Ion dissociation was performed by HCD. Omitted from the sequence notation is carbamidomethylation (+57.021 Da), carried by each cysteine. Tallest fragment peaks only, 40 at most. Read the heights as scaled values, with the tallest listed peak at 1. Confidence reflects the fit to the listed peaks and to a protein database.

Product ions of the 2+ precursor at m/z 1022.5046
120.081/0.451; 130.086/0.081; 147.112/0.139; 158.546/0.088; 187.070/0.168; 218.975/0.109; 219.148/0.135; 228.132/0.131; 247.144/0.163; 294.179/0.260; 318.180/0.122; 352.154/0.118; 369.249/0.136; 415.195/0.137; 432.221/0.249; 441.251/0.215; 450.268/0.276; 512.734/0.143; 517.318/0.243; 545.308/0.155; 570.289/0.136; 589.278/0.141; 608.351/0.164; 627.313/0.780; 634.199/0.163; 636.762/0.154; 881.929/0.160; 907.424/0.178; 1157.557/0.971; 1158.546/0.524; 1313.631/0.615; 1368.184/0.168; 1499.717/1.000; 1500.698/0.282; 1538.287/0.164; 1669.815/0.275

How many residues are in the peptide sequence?
A total of 19 residues.

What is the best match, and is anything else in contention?
1. FVQGLGEGVSTDQVGEFFK | firm, 99%

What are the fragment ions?
imm(F)	120.081
y1-NH3	130.086
y1	147.112
internal GE	187.070
a2	219.148
internal VQ	228.132
b2	247.144
y2	294.179
b4-NH3	415.195
b4	432.221
y3	441.251
b5	545.308
y4	570.289
y5	627.313
y10	1157.557
y12	1313.631
y14	1499.717
y16	1669.815

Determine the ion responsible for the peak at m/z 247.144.
m/z 247.144 is assigned as b2, that is, the first 2 residues (FV), charge 1+.